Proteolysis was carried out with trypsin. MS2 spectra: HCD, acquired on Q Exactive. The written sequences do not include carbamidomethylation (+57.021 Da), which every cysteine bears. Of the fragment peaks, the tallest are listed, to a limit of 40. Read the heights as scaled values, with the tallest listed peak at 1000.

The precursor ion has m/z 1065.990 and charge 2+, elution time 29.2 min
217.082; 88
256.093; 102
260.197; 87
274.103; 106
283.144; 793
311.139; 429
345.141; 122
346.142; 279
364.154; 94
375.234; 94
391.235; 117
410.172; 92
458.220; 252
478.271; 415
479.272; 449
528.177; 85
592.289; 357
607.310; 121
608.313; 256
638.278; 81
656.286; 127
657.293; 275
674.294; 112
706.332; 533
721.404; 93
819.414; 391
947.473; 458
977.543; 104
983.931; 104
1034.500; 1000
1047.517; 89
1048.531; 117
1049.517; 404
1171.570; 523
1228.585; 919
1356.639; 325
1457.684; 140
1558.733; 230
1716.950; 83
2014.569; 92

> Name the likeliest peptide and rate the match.
YFFDTTQGHSQINGCTVR, very strong

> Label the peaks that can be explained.
internal DT (217.082), a2 (283.144), b2 (311.139), y3 (375.234), internal FFD (410.172), y5 (592.289), b5 (674.294), y6 (706.332), y7 (819.414), y8 (947.473), y9 (1034.500), y10 (1171.570), y11 (1228.585), y12 (1356.639), y13 (1457.684), y14 (1558.733)

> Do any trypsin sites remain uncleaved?
Count: 0.

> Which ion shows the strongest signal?
m/z: 1034.500 | Ion: y9 | Description: the last 9 residues (SQINGCTVR), charge 1+